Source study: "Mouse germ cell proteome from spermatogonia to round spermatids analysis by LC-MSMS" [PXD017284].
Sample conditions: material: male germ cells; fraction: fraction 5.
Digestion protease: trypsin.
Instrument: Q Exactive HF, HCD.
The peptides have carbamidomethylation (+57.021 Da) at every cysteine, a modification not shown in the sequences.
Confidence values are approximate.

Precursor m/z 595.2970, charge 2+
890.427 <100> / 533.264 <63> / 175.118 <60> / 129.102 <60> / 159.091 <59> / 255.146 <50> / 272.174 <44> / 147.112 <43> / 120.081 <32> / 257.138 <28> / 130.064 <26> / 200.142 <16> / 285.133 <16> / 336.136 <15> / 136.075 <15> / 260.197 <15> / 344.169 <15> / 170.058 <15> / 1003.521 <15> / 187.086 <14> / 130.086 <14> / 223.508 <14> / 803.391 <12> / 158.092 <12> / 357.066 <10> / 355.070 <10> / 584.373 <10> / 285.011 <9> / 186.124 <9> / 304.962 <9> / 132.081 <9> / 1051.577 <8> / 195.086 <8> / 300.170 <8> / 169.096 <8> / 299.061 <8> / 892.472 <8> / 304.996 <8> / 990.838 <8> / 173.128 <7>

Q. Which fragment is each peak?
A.
m/z 158.092: y1-NH3+
m/z 159.091: immonium W
m/z 175.118: y1+
m/z 272.174: a2+
m/z 300.170: b2+
m/z 533.264: y5+
m/z 803.391: y8+
m/z 890.427: y9+
m/z 1003.521: y10+

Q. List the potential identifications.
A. WLSGNVPSSSR
Conf.: 99%